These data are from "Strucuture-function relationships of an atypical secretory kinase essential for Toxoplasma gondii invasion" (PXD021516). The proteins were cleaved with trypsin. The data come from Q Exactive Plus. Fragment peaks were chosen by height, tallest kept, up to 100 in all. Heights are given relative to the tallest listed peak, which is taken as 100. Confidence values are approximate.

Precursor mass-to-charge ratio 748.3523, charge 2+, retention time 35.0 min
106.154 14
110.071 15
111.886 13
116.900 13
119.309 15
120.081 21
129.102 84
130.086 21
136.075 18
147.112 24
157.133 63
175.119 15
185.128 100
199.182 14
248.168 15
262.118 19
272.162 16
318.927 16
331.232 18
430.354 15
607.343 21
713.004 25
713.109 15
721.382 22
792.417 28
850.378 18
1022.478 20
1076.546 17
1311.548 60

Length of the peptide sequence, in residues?
14 residues long.

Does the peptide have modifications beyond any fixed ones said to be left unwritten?
No reportable modification.

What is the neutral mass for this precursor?
Neutral mass: 1494.690 Da; formula: (m/z − 1.00728) × 2.

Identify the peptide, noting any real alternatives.
* IASSDDDANFEALK, very high, 99%

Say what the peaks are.
185.128 -> b2; 129.102 -> y1-18; 157.133 -> a2; 1311.548 -> y12; 792.417 -> y7; 147.112 -> y1; 721.382 -> y6; 607.343 -> y5; 120.081 -> imm(F); 130.086 -> y1-17; 1022.478 -> y9; 262.118 -> internal NF; 331.232 -> y3; 272.162 -> b3

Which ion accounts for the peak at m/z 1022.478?
Identity of m/z 1022.478: y9 - the last 9 residues (DDANFEALK), charge 1+.